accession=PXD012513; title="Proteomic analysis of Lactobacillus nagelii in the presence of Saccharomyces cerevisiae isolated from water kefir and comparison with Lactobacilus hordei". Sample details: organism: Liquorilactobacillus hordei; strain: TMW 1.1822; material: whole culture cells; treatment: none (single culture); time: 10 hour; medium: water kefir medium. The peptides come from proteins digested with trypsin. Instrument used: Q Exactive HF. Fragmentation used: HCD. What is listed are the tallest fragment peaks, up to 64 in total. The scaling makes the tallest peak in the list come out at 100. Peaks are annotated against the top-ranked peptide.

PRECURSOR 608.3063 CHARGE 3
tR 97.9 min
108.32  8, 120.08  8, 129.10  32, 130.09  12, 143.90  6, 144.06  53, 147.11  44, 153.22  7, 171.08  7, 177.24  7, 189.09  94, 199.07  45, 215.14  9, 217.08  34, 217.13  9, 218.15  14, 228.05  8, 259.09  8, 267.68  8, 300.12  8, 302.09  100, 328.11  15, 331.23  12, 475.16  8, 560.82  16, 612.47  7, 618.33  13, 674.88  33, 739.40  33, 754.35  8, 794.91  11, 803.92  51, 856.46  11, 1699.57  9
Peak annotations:
m/z 189.09: a2+
m/z 803.92: y13++
m/z 199.07: b2-H2O+
m/z 147.11: y1+
m/z 217.08: b2+
m/z 739.40: y12++
m/z 674.88: y11++
m/z 129.10: y1-H2O+
m/z 560.82: y9++
m/z 328.11: b3-H2O+
m/z 218.15: y2+
m/z 618.33: y10++
m/z 331.23: y3+
m/z 130.09: y1-NH3+
m/z 794.91: y13-H2O++
m/z 475.16: b4+
m/z 259.09: int(EE)
Peptide call: DTEELDYDRILELAK (0.99)
Explained intensity: 63% | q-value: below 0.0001 | Taxon: Liquorilactobacillus hordei | Residues the ladder does not order: D1-T2, Y7-E12